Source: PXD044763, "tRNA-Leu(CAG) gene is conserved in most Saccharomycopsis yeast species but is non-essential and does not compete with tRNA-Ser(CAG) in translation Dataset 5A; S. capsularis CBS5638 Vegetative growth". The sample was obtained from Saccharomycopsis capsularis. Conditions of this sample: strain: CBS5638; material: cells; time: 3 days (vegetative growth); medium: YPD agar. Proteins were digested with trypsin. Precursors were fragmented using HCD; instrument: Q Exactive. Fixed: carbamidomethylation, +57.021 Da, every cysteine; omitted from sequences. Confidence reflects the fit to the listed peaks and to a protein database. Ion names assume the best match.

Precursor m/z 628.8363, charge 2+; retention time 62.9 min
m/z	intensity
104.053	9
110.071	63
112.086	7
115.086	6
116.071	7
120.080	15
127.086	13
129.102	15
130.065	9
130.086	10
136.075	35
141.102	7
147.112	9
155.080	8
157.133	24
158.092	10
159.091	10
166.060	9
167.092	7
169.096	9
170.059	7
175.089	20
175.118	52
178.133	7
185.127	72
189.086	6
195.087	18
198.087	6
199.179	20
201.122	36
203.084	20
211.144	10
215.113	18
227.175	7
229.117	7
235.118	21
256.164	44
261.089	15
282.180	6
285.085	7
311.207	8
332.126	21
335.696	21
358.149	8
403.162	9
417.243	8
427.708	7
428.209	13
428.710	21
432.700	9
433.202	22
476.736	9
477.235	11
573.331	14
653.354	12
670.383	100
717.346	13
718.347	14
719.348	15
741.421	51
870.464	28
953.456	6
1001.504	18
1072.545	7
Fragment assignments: 175.118: y1 +R; 573.331: y5; 670.383: y6 +P; 335.696: y6²⁺; 741.421: y7 +A; 870.464: y8 +E; 1001.504: y9 +M; 1072.545: y10 +A; 185.127: b2 +LA; 256.164: b3 +A; 158.092: y1-NH3; 653.354: y6-NH3; 157.133: a2; 141.102: int AP-CO; 169.096: int AP; 175.089: int AM-CO; 189.086: int ST; 203.084: int AM; 261.089: int ME; 332.126: int AME; 403.162: int AAME; 104.053: M immonium; 112.086: R-NH3 immonium
Ranked matches:
1) LAAMEAPPSTLR (high, 99%)
Formula: C54H93N15O17S | Calculated monoisotopic mass: 1255.6595 Da | Intensity explained: 51% | Backbone bonds with an ion: 7 of 11 | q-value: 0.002 | From protein: Vacuolar protein sorting-associated protein 1 (DASC09_013730, A0AAV5QIS5) | Neutral mass: 1255.658 Da | Stretches of unproven order: L1-A2, P8-L11